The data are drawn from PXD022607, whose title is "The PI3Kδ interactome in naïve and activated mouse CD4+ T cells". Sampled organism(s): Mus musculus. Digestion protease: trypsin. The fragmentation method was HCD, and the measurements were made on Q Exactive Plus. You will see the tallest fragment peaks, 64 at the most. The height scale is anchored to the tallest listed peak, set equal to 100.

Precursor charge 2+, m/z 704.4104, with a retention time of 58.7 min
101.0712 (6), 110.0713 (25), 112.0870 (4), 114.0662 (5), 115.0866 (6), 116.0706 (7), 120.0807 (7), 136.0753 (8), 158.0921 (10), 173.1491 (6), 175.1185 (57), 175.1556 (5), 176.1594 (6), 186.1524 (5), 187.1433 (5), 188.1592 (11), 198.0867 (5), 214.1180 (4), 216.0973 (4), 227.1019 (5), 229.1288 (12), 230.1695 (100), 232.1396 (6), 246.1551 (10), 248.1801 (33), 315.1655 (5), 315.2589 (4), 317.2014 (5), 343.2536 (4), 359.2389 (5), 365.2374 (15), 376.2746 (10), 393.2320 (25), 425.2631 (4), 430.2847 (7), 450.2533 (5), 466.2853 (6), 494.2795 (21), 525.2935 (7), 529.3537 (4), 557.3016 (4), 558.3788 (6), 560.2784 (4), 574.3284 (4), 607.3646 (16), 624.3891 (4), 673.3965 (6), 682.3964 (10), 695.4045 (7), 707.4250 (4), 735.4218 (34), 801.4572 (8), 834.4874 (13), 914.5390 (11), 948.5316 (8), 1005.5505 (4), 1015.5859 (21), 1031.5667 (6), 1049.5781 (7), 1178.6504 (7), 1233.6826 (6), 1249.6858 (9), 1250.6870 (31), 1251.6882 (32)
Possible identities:
* (tmt)-YTLQVNTIAR | 99%
Matched intensity: 60%
Bonds covered: 9 of 9
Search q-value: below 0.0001
Labelled peaks:
mz,ion
101.07,imm. Q
112.09,imm. R-NH3
136.08,imm. Y
158.09,y(1)-NH3+
175.12,y(1)+
198.09,internal NT-H2O
214.12,internal VN
216.10,internal NT
229.13,y(2)-NH3+
230.17,whole tag
246.16,y(2)+
315.17,internal VNT
359.24,y(3)+
365.24,a(1)+
393.23,b(1)+
466.29,a(2)+
494.28,b(2)+
557.30,y(5)-NH3+
574.33,y(5)+
607.36,b(3)+
673.40,y(6)+
695.40,parent-H2O++
707.43,a(4)+
735.42,b(4)+
801.46,y(7)+
834.49,b(5)+
914.54,y(8)+
948.53,b(6)+
1015.59,y(9)+
1031.57,b(7)-H2O+
1049.58,b(7)+